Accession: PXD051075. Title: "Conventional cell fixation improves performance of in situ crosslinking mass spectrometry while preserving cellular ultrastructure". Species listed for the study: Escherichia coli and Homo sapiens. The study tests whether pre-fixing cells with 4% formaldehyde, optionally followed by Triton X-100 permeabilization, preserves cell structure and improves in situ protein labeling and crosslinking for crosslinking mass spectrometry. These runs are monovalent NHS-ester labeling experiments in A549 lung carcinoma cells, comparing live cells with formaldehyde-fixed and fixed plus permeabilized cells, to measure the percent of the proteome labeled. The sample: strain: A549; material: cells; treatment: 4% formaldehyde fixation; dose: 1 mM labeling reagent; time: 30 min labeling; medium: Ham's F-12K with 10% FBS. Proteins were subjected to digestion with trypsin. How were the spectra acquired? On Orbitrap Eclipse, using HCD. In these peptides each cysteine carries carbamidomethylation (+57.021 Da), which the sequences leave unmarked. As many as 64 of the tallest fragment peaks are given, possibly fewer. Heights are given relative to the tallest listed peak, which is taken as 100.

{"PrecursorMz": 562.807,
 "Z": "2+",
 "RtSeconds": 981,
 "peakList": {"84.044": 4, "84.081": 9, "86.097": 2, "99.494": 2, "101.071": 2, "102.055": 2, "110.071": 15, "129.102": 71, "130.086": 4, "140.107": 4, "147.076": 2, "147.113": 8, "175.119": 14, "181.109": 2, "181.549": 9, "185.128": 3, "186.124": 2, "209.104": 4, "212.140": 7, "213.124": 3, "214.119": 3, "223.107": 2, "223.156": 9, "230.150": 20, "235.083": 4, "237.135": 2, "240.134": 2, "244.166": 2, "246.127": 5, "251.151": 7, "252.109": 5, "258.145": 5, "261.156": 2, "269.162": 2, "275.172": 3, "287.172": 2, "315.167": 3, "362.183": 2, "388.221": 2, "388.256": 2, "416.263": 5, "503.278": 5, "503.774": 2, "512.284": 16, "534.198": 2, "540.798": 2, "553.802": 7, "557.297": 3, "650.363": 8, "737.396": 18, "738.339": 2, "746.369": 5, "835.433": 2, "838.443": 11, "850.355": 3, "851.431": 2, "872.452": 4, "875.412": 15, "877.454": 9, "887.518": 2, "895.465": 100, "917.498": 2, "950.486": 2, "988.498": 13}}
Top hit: TKGTSSFGK[+56.0262]R
Estimated confidence: 0.90
PTMs: propionylation on K9
Chemical formula: C48H81N15O16
Theoretical neutral mass: 1123.5986 Da
Explained intensity: 49%
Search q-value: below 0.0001
From protein: Large ribosomal subunit protein eL37 (RPL37, P61927)
Residues: 2-11
Taxon: Homo sapiens
Observed mass: 1123.599 Da
Order not shown by the fragments: S6-F7, G8-K9
Peaks accounted for: y1 +R at 175.119, y3 +GK[+56.0262] at 416.263, y5 +SF at 650.363, y6 +S at 737.396, y7 +T at 838.443, y8 +G at 895.465, y9^2+ +K at 512.284, b2 +TK at 230.150, b3 +G at 287.172, b4 +T at 388.221, y8-H2O at 877.454, y9-H2O^2+ at 503.278, y9-NH3^2+ at 503.774, b2-H2O at 212.140, b2-NH3 at 213.124, b3-H2O at 269.162, parent-H2O^2+ at 553.802, int(KG) at 186.124, imm K-NH3 at 84.081